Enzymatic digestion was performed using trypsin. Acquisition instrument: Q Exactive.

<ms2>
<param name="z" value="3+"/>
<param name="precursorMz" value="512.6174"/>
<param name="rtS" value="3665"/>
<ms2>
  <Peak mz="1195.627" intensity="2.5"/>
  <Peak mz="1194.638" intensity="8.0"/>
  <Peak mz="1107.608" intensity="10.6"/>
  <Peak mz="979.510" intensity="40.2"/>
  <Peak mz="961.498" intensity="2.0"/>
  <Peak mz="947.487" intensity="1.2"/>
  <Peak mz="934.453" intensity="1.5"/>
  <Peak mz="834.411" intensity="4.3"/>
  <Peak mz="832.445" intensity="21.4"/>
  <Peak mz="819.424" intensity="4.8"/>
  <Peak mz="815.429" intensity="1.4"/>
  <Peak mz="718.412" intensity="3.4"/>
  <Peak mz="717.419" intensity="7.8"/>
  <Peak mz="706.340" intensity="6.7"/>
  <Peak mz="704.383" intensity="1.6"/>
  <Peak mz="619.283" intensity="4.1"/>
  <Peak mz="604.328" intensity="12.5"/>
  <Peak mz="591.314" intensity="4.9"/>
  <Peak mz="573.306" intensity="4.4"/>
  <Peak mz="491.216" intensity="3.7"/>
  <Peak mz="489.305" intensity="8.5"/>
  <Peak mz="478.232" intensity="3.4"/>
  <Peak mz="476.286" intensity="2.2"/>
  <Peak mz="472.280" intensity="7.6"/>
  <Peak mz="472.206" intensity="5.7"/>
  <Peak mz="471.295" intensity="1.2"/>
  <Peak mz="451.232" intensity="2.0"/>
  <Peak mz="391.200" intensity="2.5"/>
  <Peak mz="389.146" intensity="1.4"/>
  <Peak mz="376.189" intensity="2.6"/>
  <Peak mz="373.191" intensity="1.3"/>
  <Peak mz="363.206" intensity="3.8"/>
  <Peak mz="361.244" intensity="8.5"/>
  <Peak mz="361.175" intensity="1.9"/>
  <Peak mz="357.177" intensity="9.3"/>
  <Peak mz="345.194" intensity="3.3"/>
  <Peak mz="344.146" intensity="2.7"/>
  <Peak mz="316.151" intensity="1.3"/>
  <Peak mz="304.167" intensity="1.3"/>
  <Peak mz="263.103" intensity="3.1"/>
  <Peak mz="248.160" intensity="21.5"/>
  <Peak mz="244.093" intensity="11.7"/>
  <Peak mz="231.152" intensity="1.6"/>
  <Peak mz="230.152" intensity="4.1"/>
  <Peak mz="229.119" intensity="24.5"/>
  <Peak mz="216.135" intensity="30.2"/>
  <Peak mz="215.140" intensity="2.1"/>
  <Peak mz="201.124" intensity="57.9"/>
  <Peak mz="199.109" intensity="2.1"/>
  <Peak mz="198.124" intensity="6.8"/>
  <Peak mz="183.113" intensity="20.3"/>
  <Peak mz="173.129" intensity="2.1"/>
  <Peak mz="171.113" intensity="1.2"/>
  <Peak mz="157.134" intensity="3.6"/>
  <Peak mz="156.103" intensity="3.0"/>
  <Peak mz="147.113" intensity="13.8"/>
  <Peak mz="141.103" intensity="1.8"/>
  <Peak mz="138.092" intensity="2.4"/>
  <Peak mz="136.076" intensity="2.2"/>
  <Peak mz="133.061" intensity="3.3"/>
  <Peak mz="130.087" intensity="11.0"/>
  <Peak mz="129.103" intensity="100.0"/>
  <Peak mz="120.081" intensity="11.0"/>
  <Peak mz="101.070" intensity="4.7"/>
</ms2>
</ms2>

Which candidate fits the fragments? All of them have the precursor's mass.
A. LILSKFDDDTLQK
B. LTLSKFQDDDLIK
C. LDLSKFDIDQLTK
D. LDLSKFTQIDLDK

Answer C: LDLSKFDIDQLTK. b and y ions with a match: 4 for A, 2 for B, 12 for C and 6 for D.

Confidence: 0.99
Fragment ions:
y1	147.113
y2	248.160
y3	361.244
y4	489.305
y5	604.328
y6	717.419
y7	832.445
y8	979.510
y9	1107.608
y10	1194.638
b2	229.119
b7	819.424
y1-H2O	129.103
y1-NH3	130.087
y2-H2O	230.152
y4-H2O	471.295
y4-NH3	472.280
y7-NH3	815.429
y8-H2O	961.498
a2	201.124
internal SK-H2O	198.124
internal LT	215.140
internal SK	216.135
internal DQ	244.093
internal FD	263.103
internal DLS	316.151
internal DID	344.146
internal SKF-H2O	345.194
internal IDQ	357.177
internal SKF	363.206
internal FDI	376.189
internal KFD	391.200
internal DIDQ	472.206
internal LSKF	476.286
internal SKFD	478.232
internal FDID	491.216
imm. Q	101.070
imm. F	120.081